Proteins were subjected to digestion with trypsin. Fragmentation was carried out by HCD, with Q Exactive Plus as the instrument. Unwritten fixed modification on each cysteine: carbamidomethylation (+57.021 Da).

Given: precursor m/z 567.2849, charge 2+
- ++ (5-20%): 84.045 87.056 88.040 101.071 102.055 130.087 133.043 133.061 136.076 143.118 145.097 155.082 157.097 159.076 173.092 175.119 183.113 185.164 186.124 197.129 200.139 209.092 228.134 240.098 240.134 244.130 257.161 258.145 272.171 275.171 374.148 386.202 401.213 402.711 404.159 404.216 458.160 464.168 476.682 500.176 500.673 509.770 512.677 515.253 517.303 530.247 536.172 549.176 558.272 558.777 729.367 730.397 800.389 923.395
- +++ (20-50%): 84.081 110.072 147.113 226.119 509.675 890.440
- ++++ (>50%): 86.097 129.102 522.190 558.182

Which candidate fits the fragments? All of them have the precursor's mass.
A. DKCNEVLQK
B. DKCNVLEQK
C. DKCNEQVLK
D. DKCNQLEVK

The answer is B. The b and y ions that match come to 7 for A, 9 for B, 6 for C and 6 for D.

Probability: 99%
Marked peaks: 147.113 [y1]; 275.171 [y2]; 404.216 [y3]; 517.303 [y4]; 730.397 [y6]; 890.440 [y7]; 509.770 [y8^2+]; 244.130 [b2]; 404.159 [b3]; 129.102 [y1-H2O]; 130.087 [y1-NH3]; 257.161 [y2-H2O]; 258.145 [y2-NH3]; 386.202 [y3-H2O]; 226.119 [b2-H2O]; 88.040 [a1]; 558.272 [parent-H2O^2+]; 558.777 [parent-NH3^2+]; 374.148 [int. CNV]; 84.045 [immonium E-H2O]; 84.081 [immonium K-NH3]; 86.097 [immonium L/I]; 87.056 [immonium N]; 101.071 [immonium Q]; 102.055 [immonium E]; 133.043 [immonium C(cam)]